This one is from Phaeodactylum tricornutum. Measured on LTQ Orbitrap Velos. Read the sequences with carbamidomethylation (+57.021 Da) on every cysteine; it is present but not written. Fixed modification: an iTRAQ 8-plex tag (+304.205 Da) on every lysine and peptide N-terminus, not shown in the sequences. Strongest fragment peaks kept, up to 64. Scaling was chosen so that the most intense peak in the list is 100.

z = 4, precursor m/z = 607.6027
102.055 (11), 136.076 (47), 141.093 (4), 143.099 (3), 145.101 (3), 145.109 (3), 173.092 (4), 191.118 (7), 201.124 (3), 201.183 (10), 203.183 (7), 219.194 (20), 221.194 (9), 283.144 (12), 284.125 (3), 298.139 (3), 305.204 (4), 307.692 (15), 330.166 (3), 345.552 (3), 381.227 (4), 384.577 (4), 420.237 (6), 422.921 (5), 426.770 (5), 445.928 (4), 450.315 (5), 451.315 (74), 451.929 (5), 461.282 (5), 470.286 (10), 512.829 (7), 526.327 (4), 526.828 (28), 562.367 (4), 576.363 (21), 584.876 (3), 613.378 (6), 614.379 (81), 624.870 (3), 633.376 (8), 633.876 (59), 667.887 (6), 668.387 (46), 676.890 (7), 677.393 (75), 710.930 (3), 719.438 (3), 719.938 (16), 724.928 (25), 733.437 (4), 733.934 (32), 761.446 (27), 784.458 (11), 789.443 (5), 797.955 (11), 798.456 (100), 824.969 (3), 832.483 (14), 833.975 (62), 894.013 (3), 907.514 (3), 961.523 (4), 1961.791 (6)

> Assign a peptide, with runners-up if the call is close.
DKSLVDSLEAFYK
Conf.: high

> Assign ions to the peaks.
451.315: y1 +K | 614.379: y2 +Y | 307.692: y2++ | 761.446: y3 +F | 381.227: y3++ | 832.483: y4 +A | 961.523: y5 +E | 420.237: b1 +D | 426.770: b2++ +K | 470.286: b3++ +S | 526.828: b4++ +L | 576.363: b5++ +V | 633.876: b6++ +D | 677.393: b7++ +S | 733.934: b8++ +L | 798.456: b9++ +E | 833.975: b10++ +A | 907.514: b11++ +F | 461.282: b3-H2O++ | 624.870: b6-H2O++ | 668.387: b7-H2O++ | 724.928: b8-H2O++ | 789.443: b9-H2O++ | 824.969: b10-H2O++ | 201.124: internal SL | 330.166: internal SLE | 102.055: imm(E) | 136.076: imm(Y)

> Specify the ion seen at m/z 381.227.
The m/z 381.227 peak is y3++, meaning the last 3 residues (FYK), charge 2+.

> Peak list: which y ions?
y1, y2, y3, y4 and y5.

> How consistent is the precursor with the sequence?
That is an error of -0.3 ppm, since the calculated m/z is 607.6029.